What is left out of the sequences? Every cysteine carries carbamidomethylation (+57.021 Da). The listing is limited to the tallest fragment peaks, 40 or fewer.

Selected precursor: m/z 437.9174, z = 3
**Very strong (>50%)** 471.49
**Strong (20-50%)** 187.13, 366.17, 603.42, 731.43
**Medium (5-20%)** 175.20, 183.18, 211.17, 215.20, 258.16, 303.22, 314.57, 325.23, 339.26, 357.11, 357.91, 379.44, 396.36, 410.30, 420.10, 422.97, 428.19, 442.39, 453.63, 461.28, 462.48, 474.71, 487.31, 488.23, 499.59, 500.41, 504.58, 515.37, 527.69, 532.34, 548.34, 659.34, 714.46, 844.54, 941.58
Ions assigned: y1 175.20; y4 461.28; y5 532.34; y6 603.42; y7 731.43; y7++ 366.17; y8 844.54; y8++ 422.97; y9 941.58; y9++ 471.49; y9+++ 314.57; y10++ 527.69; b2 187.13; b3 258.16; y5-NH3 515.37; y7-NH3 714.46; y9-H2O++ 462.48
Possible sequences:
- ADAIPIQAAKASR: 99%
Modified residues: none
Matched intensity: 60%
Backbone bonds with an ion: 9 of 12
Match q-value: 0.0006
Source protein: Nebulin isoform X1 (NEB, A0ABM5F1Q5)
Protein's organism: Pogona vitticeps
Precursor neutral mass: 1310.730 Da
Order taken from the database: A1-D2, K10-S12

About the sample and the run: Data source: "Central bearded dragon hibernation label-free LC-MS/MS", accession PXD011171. The sample originates from Pogona vitticeps. Enzymatic digestion was performed using trypsin. Spectrometer: Orbitrap Fusion Lumos. Expect fragment mass errors of up to 0.5 m/z.